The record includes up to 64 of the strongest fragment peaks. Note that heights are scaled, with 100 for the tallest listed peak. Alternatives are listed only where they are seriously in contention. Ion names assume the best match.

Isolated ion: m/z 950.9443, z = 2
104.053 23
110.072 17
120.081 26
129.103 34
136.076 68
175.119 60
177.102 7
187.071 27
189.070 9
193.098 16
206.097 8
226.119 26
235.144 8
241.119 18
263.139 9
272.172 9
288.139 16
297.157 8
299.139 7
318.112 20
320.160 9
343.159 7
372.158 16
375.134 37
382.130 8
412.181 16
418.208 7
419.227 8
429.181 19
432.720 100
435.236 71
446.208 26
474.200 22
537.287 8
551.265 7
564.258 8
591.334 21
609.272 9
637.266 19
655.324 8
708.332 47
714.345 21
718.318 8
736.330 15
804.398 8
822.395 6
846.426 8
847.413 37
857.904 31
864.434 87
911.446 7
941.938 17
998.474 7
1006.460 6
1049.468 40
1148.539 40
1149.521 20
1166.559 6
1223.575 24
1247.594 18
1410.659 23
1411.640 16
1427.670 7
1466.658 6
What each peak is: immonium M = 104.05, immonium Y = 136.08, y1 = 175.12, b2 = 187.07, MG internal = 189.07, VY-CO internal = 235.14, VY internal = 263.14, MGV internal = 288.14, b3 = 318.11, GVY internal = 320.16, b4 = 375.13, y3-NH3 = 418.21, GVYV internal = 419.23, y3 = 435.24, a5 = 446.21, b5 = 474.20, y4 = 591.33, a6 = 609.27, b6 = 637.27, y12^2 = 714.35, b7-H2O = 718.32, b7 = 736.33, y7-H2O = 846.43, y7-NH3 = 847.41, y15^2 = 857.90, y7 = 864.43, precursor-H2O^2 = 941.94, y9-NH3 = 1049.47, y10-NH3 = 1148.54, y11-NH3 = 1247.59, y12-NH3 = 1410.66, y12 = 1427.67, b14 = 1466.66
Proposed peptide: GEMGVYVVSDGSERPYR
Assignment confidence: confident
Modified residues: none
Elemental formula: C81H125N23O28S
Monoisotopic mass: 1899.8785 Da
Mass error: -2.3 ppm
Taxon: Neurospora crassa
Measured neutral mass: 1899.874 Da

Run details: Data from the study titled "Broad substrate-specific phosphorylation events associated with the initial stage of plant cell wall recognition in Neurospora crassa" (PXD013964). Sample species: Neurospora crassa. Experimental condition: strain: FGSC 2489; genotype: wild type; medium: Vogel's salts, pre-grown on 2% sucrose; treatment: D-galacturonic acid + L-rhamnose; dose: 1 mM each; time: 2 minute. Peptides were generated by digestion with trypsin. Instrument for these spectra: Q Exactive.